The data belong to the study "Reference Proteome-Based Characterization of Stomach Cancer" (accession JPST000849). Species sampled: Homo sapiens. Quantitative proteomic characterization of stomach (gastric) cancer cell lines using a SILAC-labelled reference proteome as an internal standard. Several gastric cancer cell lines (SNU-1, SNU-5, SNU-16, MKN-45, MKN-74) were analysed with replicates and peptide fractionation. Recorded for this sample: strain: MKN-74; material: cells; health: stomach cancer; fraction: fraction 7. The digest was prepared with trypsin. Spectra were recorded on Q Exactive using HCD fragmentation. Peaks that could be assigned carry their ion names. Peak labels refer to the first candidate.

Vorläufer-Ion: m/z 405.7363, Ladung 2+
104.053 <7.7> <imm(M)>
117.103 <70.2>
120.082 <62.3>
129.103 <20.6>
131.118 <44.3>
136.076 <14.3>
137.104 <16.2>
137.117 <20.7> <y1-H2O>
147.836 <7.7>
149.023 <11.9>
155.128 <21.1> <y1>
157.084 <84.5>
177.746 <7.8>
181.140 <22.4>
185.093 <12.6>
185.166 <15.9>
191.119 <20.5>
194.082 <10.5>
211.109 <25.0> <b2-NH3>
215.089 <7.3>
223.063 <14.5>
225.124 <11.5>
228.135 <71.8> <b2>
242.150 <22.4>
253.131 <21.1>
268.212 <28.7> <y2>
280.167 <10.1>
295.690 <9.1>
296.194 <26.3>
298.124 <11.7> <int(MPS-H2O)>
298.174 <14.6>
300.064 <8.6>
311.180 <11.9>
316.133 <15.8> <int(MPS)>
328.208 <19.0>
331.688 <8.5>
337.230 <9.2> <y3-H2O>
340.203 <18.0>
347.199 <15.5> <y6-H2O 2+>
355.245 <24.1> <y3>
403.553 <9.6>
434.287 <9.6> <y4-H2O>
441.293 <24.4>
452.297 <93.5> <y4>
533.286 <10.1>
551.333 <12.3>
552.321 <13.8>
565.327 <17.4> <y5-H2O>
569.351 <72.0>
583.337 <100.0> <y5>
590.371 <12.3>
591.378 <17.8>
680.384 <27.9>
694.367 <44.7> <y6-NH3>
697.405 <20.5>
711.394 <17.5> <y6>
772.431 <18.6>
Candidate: VQMPSLK[+8.0142] (prob. 0.99)
Calculated monoisotopic mass: 809.4561 Da
Precursor mass error: +2.4 ppm
Bond coverage: 6 of 6
Organism: Homo sapiens